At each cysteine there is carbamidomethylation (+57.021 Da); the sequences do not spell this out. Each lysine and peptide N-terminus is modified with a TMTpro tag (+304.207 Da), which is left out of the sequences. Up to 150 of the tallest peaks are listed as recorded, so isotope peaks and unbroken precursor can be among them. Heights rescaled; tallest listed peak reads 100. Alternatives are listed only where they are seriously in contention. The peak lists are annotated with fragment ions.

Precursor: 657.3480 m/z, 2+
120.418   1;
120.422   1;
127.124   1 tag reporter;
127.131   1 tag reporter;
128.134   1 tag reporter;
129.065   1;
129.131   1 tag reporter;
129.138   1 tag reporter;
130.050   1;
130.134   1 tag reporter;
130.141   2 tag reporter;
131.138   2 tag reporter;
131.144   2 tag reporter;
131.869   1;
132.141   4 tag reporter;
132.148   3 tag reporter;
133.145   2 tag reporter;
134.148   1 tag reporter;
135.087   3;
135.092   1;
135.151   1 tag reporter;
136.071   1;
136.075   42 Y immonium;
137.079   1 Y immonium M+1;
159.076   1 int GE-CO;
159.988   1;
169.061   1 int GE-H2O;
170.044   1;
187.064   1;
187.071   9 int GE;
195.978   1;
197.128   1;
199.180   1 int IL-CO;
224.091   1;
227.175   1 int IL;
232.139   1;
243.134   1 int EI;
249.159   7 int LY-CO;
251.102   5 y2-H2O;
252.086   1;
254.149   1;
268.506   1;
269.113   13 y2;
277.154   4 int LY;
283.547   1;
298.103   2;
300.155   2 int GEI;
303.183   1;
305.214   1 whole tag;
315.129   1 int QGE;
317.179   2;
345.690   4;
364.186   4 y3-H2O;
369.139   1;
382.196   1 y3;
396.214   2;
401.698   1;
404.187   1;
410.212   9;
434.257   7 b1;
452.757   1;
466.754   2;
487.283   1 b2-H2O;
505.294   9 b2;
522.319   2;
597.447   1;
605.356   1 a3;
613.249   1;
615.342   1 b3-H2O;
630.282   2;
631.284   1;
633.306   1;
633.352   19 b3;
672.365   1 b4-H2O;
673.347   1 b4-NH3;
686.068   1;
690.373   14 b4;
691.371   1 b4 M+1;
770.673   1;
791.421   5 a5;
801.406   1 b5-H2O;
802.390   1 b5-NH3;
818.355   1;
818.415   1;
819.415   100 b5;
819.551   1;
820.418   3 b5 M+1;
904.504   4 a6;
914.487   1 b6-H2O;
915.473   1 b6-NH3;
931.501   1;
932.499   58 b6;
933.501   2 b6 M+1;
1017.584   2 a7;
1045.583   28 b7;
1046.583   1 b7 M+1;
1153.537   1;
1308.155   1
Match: EAQGEILYS
Reliability: almost certain
Close rivals: nothing close
Mods: only the fixed ones | Formula: C52[13C]7H93N11[15N]2O20 | Calculated mass: 1312.6835 Da | Matched intensity: 88% | Bond coverage: 7 of 8 | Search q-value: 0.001 | Protein's organism: Mus musculus | Neutral mass: 1312.681 Da | Cleavage: one end was not made by the enzyme | Residues whose order the peaks leave open: Y8-S9

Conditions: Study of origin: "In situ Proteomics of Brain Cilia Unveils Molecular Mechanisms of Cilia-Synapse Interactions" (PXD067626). Source organism: Mus musculus. Conditions of this sample: extract: streptavidin-enriched biotinylated proteins; fraction: fraction 2. Protease for the digest: trypsin. Frag. method: HCD.